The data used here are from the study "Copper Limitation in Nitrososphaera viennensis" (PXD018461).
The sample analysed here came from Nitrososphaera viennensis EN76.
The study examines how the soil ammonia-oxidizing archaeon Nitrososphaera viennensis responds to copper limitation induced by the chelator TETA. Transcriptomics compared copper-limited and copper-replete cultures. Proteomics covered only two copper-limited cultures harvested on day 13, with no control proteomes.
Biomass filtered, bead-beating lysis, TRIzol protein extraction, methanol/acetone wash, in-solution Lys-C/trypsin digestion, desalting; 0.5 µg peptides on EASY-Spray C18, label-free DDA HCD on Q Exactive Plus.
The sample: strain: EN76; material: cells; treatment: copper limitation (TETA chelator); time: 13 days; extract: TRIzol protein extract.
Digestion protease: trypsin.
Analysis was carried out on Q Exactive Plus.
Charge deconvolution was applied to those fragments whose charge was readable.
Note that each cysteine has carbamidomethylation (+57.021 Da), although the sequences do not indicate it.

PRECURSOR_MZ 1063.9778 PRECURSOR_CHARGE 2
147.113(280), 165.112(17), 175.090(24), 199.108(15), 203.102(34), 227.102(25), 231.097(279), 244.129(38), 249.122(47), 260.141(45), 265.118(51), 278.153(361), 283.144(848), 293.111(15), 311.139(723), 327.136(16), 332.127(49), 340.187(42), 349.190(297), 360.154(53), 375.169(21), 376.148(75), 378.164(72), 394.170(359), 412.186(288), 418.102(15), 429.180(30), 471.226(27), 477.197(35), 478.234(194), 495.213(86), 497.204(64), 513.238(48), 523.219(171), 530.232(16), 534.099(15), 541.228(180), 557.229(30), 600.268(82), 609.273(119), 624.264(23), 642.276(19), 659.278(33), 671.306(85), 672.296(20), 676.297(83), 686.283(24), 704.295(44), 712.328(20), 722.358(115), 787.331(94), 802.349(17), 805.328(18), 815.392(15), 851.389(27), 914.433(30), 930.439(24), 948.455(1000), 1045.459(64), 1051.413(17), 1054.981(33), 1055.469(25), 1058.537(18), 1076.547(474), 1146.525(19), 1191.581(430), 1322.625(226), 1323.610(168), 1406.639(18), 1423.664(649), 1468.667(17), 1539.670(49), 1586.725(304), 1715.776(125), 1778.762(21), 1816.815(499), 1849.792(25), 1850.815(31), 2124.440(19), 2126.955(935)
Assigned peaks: 147.113 is y1+ | 278.153 is y2+ | 349.190 is y3+ | 478.234 is y4+ | 609.273 is y5+ | 722.358 is y6+ | 851.389 is y7+ | 948.455 is y8+ | 1076.547 is y9+ | 1191.581 is y10+ | 1322.625 is y11+ | 1423.664 is y12+ | 712.328 is y12++ | 1586.725 is y13+ | 1715.776 is y14+ | 1816.815 is y15+ | 311.139 is b2+ | 412.186 is b3+ | 541.228 is b4+ | 704.295 is b5+ | 1051.413 is b8+ | 1778.762 is b14+ | 1849.792 is b15+ | 260.141 is y2-H2O+ | 930.439 is y8-H2O+ | 1058.537 is y9-H2O+ | 1406.639 is y12-NH3+ | 394.170 is b3-H2O+ | 523.219 is b4-H2O+ | 686.283 is b5-H2O+ | 787.331 is b6-H2O+ | 283.144 is a2+ | 513.238 is a4+ | 676.297 is a5+ | 1054.981 is precursor-H2O++ | 1055.469 is precursor-NH3++ | 2126.955 is precursor+ | 199.108 is int(PE-CO) | 203.102 is int(TE-CO) | 227.102 is int(PE) | 231.097 is int(TE) | 244.129 is int(DK) | 249.122 is int(FT) | 265.118 is int(YT) | 293.111 is int(EY) | 332.127 is int(MEA) | 340.187 is int(PEL) | 360.154 is int(FTE-H2O) | 375.169 is int(MDK) | 378.164 is int(FTE) | 471.226 is int(PELM) | 600.268 is int(PELME) | 671.306 is int(PELMEA)
Top candidate: YFTEYTMDKPELMEAMK (confident, 99%)
Precursor mass error: +0.0 ppm
Explained intensity: 91%
Backbone bonds with an ion: 15 of 16
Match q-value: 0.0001
Protein: Luciferase-like monooxygenase family protein (NVIE_015060, A0A060HKE5)
Protein positions: 276-292
Protein's organism: Nitrososphaera viennensis
Observed mass: 2125.941 Da